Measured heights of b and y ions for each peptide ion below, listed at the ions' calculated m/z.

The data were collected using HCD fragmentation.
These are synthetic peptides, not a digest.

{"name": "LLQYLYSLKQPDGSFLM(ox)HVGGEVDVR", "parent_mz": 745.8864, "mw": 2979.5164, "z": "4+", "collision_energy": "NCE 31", "mz_array": [175.119,227.175,274.187,355.234,484.251,488.283,518.297,557.769,577.610,614.311,617.325,631.381,662.995,674.347,687.845,729.700,731.368,759.872,784.055,817.386,821.749,830.437,865.912,876.104,918.790,929.941,956.485,967.496,993.989,1007.521,1050.531,1094.047,1175.578], "intensity_array": [70,230,999,190,30,20,60,70,30,80,30,40,40,80,30,30,629,170,100,110,120,240,579,170,110,60,60,150,80,50,70,70,30], "label": ["y1","b2","y2","b3","y9++","y4","b4","y10++","y16+++","y11++","y5","b5","y18+++","y6","y12++","y20+++","y7","y14++","y21+++","y15++","y22+++","y8","y16++","y23+++","y24+++","y17++","y25+++","y9","y18++","b17++","y19++","y20++","y21++"]}

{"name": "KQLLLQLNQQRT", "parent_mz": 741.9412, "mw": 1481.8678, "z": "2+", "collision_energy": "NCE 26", "mz_array": [120.066,257.161,276.167,370.245,404.225,483.329,500.780,532.284,596.413,613.864,646.327,677.894,682.412,759.411,837.556,887.469,951.599,1000.553,1079.657,1113.637,1207.716,1226.722,1354.780], "intensity_array": [30,230,190,460,200,500,20,200,470,30,689,280,440,669,210,999,70,949,60,589,30,649,140], "label": ["y1","b2","y2","b3","y3","b4","y8++","y4","b5","y10++","y5","y11++","b11++","y6","b7","y7","b8","y8","b9","y9","b10","y10","y11"]}

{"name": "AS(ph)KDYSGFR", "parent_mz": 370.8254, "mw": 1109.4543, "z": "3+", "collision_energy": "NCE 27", "mz_array": [161.597,175.119,190.108,233.624,322.187,379.209,436.717,466.241,629.304,744.331], "intensity_array": [20,240,20,40,180,999,30,779,539,599], "label": ["y2++","y1","y3++","y4++","y2","y3","y7++","y4","y5","y6"]}

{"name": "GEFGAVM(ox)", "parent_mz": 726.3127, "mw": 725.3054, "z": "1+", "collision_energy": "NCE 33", "mz_array": [166.053,187.071,265.122,334.140,336.159,391.161,393.180,462.198,540.249,561.267], "intensity_array": [809,150,999,150,100,120,90,370,100,50], "label": ["y1","b2","y2","b3","y3","b4","y4","b5","y5","b6"]}

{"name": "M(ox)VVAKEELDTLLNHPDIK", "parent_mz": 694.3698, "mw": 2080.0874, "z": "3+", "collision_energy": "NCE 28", "mz_array": [147.113,247.111,260.197,346.180,418.735,472.277,516.258,525.801,566.781,583.314,609.336,623.323,723.378,768.899,803.397,805.416,832.946,836.462,868.465,911.456,916.481,917.999,949.547,967.533,967.998,1031.508,1050.594,1132.555,1165.621], "intensity_array": [111,148,629,148,37,259,74,148,185,37,111,37,259,74,74,111,111,333,259,999,37,333,111,74,111,111,74,74,74], "label": ["y1","b2","y2","b3","y7++","y4","b9++","y9++","b10++","y10++","y5","b11++","y6","y13++","b7","b14++","y14++","y7","y15++","b16++","b8","y16++","y8","y17++","b17++","b9","y9","b10","y10"]}